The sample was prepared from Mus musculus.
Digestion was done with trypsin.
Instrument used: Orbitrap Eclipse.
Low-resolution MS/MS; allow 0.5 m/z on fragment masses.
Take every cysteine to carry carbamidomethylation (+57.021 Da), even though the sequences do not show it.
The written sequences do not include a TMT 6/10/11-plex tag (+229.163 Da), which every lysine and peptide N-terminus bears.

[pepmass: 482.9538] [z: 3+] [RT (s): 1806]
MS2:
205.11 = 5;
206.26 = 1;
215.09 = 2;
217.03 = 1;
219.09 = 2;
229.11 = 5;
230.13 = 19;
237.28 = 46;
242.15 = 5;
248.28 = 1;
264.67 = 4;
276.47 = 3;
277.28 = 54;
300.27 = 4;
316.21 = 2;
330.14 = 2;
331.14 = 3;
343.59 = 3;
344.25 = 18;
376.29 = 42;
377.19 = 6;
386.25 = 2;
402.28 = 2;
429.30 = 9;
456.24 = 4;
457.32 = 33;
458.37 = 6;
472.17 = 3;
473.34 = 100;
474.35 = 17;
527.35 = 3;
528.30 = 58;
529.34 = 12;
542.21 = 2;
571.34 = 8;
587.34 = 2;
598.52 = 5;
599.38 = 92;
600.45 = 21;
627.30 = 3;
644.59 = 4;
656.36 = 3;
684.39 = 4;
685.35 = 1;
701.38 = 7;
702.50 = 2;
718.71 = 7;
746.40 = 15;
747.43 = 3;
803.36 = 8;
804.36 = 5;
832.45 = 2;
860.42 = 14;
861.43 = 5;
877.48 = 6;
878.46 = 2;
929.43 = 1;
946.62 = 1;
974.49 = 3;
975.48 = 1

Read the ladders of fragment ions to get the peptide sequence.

Taking the precursor at m/z 482.9538 with its charge of 3+, we get a neutral mass of 1445.840 Da.

y ladder (C-terminus first), start = water + proton (19.018):
y1 376.29: +357.27 = K(+229.16)
y2 473.34: +97.05 = P
y3 587.34: +114.00 = N
y ion 701.38: +114.04 = perhaps N, or G + G
Delta mass, final y ion to intact peptide (MH+): 745.47 = a stretch of undetermined residues

In the b series, reading runs from the N-terminus and begins at a proton (1.007):
b1 344.25: +343.24 = N with the terminal +229.16
b2 457.32: +113.07 = L/I
b3 528.30: +70.98 = A
b4 599.38: +71.08 = A
b5 746.40: +147.02 = F
b6 803.36: +56.96 = G
b7 860.42: +57.06 = G
b8 974.49: +114.07 = N
Remaining mass between the last b ion and MH+ - H2O: 454.35 = a gap that could be K(+229.16) + P

The matched peptide reads NIAAFGGNPK and has a calculated mass of 1445.840 Da. The steps do not tell L from I, so the letters chosen there are not shown by the ladders.

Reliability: near certain
Explained peaks: 376.29 = y1 | 473.34 = y2 | 237.28 = y2^2 | 587.34 = y3 | 701.38 = y5 | 344.25 = b1 | 457.32 = b2 | 528.30 = b3 | 599.38 = b4 | 746.40 = b5 | 803.36 = b6 | 402.28 = b6^2 | 860.42 = b7 | 974.49 = b8 | 684.39 = y5-NH3 | 527.35 = b9-H2O^2 | 316.21 = a1 | 429.30 = a2 | 571.34 = a4 | 377.19 = y1 13C | 458.37 = b2 13C | 474.35 = y2 13C | 529.34 = b3 13C | 600.45 = b4 13C | 685.35 = y5-NH3 13C | 702.50 = y5 13C | 747.43 = b5 13C | 804.36 = b6 13C | 861.43 = b7 13C | 975.48 = b8 13C